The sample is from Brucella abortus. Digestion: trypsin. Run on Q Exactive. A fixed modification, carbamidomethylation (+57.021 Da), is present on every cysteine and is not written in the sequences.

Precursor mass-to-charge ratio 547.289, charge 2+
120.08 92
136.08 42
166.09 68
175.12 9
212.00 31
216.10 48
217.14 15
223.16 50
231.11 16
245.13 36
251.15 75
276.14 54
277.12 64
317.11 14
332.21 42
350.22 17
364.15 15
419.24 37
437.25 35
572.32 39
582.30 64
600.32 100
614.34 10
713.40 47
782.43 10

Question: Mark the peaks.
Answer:
immonium F: 120.08
immonium Y: 136.08
y1: 166.09
int(SQ): 216.10
a2: 223.16
b2: 251.15
y2-H2O: 276.14
y2-NH3: 277.12
b3-H2O: 332.21
b3: 350.22
y3-NH3: 364.15
b4-H2O: 419.24
b4: 437.25
a5: 572.32
b5-H2O: 582.30
b5: 600.32
b6: 713.40
b7-H2O: 782.43

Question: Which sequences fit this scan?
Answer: HLVSYLSQF 99%

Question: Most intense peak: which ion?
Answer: That peak, m/z 600.32, is b5: the first 5 residues (HLVSY), charge 1+.

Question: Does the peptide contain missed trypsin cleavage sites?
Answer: None present.

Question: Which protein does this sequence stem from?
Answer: Fumarylacetoacetate hydrolase family protein (BruAb1_0239, Q57FD8), residues 222 to 230.

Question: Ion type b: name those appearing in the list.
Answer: b2, b3, b4, b5 and b6.